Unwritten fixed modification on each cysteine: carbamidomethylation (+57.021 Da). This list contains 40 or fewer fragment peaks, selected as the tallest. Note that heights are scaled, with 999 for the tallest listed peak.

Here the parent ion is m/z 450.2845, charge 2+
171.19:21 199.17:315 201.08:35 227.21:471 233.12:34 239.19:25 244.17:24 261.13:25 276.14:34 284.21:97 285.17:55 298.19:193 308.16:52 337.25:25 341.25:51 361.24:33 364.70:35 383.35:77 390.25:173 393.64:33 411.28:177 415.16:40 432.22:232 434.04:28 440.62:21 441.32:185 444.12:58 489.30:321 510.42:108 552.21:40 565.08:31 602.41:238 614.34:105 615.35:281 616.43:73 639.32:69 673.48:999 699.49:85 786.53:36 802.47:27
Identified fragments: 276.14: y2 +TR | 390.25: y3 +N | 489.30: y4 +V | 602.41: y5 +L | 673.48: y6 +A | 337.25: y6++ | 786.53: y7 +L | 227.21: b2 +LL | 298.19: b3 +A | 411.28: b4 +L | 510.42: b5 +V | 199.17: a2 | 383.35: a4 | 441.32: parent-H2O++
Best candidate: LLALVNTR
ID confidence: secure, 99%
Modified residues: none
Calculated monoisotopic mass: 898.5600 Da
Precursor error: -6.2 ppm
Bond coverage: 6 of 7
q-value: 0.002
Taxon: Prymnesium parvum
Order taken from the database: T7-R8

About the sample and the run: This one is from Prymnesium parvum. enzyme=trypsin. Note that the data were acquired on Orbitrap Fusion with CID fragmentation. Fragments were measured at unit resolution, so match them within 0.5 m/z.